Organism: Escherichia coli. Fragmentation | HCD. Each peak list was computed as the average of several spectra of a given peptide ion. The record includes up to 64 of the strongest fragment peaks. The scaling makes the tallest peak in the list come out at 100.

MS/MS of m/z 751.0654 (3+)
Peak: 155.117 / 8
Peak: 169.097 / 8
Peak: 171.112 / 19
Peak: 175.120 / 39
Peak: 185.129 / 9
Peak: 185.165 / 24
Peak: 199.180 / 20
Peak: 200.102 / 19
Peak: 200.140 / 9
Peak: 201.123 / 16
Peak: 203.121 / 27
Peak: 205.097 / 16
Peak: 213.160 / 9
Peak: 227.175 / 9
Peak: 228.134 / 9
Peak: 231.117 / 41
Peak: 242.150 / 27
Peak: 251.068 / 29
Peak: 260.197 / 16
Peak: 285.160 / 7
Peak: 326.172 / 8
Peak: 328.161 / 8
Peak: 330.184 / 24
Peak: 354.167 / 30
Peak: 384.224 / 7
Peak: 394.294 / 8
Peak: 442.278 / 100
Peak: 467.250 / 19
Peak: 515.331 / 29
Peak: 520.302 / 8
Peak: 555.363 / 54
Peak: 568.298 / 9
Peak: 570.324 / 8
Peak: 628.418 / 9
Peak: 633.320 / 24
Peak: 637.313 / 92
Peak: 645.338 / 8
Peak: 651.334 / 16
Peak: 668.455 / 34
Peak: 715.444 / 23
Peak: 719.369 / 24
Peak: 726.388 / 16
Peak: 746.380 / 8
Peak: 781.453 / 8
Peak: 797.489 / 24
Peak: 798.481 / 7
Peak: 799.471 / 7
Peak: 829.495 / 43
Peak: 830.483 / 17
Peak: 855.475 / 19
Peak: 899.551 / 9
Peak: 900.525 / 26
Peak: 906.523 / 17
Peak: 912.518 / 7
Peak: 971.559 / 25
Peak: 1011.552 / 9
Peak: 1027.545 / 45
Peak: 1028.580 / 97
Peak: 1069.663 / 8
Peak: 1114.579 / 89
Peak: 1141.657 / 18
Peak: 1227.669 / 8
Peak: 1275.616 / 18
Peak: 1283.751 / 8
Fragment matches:
175.120 → y1
442.278 → y4
555.363 → y5
668.455 → y6
797.489 → y7
912.518 → y8
1027.545 → y9
1114.579 → y10
1227.669 → y11
354.167 → b3
467.250 → b4
568.298 → b5
726.388 → y13-H2O++
651.334 → b6-H2O
326.172 → a3
798.481 → y7 13C
799.471 → y7 13C2
Putative peptide: Q[-17.0265]ELLTTLQNLSN[+0.9840]DELLPVAR (99%)
Elemental formula: C98H163N25O35
Monoisotopic mass: 2250.1743 Da
Explained intensity: 36%
Protein match: Phosphoenolpyruvate carboxylase (ppc, P00864)
Organism: Escherichia coli
Residues whose order the peaks leave open: Q1-L3, T6-N9, P17-A19